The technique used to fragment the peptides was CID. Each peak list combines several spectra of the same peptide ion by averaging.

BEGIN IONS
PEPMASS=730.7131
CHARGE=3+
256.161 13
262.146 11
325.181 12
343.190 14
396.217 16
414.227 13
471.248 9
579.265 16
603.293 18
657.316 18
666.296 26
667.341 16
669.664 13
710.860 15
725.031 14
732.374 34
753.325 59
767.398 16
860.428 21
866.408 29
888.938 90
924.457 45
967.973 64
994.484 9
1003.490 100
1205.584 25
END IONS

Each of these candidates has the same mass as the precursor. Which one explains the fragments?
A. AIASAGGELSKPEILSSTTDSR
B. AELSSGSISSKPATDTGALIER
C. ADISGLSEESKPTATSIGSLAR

A
Looking at matched b and y ions, we get 20 for A, 0 for B and 0 for C.

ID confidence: secure
Assigned peaks:
256.161	b3
262.146	y2
325.181	b4-H2O
343.190	b4
396.217	b5-H2O
414.227	b5
471.248	b6
579.265	y5
603.293	y11²⁺
657.316	b8
666.296	y6
667.341	y12²⁺
710.860	y13²⁺
725.031	p-NH3³⁺
753.325	y7
767.398	y14²⁺
860.428	y16²⁺
866.408	y8
888.938	y17²⁺
924.457	y18²⁺
967.973	y19²⁺
994.484	y20-H2O²⁺
1003.490	y20²⁺
1205.584	y11